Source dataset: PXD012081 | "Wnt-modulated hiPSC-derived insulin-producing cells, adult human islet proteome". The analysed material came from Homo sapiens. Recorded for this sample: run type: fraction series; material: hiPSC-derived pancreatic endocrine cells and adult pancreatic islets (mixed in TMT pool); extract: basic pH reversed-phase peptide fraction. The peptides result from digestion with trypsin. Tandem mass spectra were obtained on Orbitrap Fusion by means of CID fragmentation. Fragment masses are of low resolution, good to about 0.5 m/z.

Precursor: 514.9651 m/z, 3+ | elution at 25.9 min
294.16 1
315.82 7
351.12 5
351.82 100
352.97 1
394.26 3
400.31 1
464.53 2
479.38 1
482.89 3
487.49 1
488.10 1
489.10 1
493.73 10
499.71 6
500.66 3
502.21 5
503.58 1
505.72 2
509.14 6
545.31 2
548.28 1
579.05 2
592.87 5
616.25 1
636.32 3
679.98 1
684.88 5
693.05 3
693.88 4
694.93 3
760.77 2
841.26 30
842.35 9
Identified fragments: 545.31 [y(4)]; 841.26 [y(7)]; 351.82 [b(2)²⁺]; 464.53 [b(4)²⁺]; 592.87 [b(6)²⁺]; 684.88 [b(8)²⁺]; 509.14 [parent-H2O³⁺]; 842.35 [y(7) 13C]
Rank 1: (tmt)-K(tmt)DPQAWPSR
Match probability: 0.99
Share of listed intensity explained: 68%
Protein match: Necdin (NDN, Q99608)
Residues: 285-293
Residues whose order the peaks leave open: K1-D2, P3-Q4, P7-S8